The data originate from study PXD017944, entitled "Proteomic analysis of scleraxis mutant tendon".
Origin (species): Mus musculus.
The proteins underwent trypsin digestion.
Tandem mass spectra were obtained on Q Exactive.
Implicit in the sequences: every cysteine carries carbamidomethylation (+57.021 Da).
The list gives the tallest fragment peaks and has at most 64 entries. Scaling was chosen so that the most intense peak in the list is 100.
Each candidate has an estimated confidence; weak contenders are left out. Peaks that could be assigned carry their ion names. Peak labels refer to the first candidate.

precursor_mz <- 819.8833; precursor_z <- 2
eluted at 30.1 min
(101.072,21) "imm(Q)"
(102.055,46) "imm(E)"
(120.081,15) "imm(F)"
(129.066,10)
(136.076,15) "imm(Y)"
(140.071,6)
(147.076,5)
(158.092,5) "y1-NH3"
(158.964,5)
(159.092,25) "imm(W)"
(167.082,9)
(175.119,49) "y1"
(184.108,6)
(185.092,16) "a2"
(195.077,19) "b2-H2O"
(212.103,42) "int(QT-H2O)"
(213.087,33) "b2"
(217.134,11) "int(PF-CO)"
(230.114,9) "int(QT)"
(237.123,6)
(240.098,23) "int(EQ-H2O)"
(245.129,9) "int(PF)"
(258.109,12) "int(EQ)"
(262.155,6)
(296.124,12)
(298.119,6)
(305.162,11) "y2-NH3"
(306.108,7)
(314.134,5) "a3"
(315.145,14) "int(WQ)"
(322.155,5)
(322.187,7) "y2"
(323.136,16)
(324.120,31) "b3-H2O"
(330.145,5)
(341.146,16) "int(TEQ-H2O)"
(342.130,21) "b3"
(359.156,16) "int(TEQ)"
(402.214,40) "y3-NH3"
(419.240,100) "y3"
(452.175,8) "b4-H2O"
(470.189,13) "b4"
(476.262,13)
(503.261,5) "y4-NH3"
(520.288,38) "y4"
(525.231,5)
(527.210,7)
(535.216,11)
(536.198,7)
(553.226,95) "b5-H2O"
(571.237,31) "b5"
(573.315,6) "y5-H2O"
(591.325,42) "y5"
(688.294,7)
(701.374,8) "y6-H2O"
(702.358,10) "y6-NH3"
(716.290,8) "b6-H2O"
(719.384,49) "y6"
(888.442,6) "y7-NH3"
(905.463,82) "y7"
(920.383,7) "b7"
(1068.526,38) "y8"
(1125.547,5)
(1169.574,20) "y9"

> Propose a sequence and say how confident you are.
[Gln->pyro-Glu]-QTEQTYWQATPFR 99%

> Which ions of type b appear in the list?
b2, b3, b4, b5 and b7.

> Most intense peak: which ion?
Ion y3 is the peak at m/z 419.240: the last 3 residues (PFR), charge 1+.

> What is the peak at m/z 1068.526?
Ion y8 is the peak at m/z 1068.526: the last 8 residues (YWQATPFR), charge 1+.